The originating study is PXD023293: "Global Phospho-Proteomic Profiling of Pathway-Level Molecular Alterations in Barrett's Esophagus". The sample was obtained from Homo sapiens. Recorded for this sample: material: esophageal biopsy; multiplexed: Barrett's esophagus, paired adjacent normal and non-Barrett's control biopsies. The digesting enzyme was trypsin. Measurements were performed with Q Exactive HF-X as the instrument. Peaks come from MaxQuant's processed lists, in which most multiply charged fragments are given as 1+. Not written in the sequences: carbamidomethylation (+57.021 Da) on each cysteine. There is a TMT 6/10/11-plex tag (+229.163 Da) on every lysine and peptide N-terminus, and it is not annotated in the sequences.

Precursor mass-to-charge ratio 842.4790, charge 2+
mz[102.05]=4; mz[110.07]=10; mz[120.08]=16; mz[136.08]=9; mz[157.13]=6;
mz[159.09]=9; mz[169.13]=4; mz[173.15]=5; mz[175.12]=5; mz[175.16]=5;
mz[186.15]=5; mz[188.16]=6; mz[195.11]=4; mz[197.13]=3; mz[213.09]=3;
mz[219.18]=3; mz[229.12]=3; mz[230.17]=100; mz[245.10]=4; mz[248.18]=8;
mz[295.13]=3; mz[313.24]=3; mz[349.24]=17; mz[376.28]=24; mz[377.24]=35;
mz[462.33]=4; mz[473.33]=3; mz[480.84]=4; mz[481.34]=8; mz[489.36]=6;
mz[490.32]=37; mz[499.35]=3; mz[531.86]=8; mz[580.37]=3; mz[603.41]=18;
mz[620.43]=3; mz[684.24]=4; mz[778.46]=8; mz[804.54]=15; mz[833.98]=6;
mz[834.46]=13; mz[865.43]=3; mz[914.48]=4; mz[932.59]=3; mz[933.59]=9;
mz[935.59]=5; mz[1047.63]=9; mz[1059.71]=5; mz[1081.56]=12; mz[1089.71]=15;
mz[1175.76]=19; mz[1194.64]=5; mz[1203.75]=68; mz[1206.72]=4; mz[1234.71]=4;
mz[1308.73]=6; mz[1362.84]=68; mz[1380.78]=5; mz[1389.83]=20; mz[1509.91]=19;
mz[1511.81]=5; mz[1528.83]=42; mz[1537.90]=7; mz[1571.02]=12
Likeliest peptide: FLLKENWFE
Chance of being right: 99%
Other possibilities: none close
Modified residues: only the fixed ones
Formula: C77[13C]8H124N14[15N]2O19
Calculated monoisotopic mass: 1682.9438 Da
Precursor error: -0.2 ppm
Explained intensity: 49%
Cleavages seen: 7 of 8
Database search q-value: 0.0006
From protein: Patatin-like phospholipase domain-containing protein 4 (PNPLA4, P41247)
Location: 245-253
Taxon: Homo sapiens
Neutral mass: 1682.943 Da
Peaks accounted for: 230.17 -> whole tag; 1203.75 -> b6; 490.32 -> b2; 377.24 -> b1; 1389.83 -> b7; 1175.76 -> a6; 603.41 -> b3; 349.24 -> a1; 120.08 -> immonium F; 1089.71 -> b5; 1081.56 -> y6; 159.09 -> immonium W; 1194.64 -> y7; 480.84 -> b4^2; 462.33 -> a2; 102.05 -> immonium E; 295.13 -> y2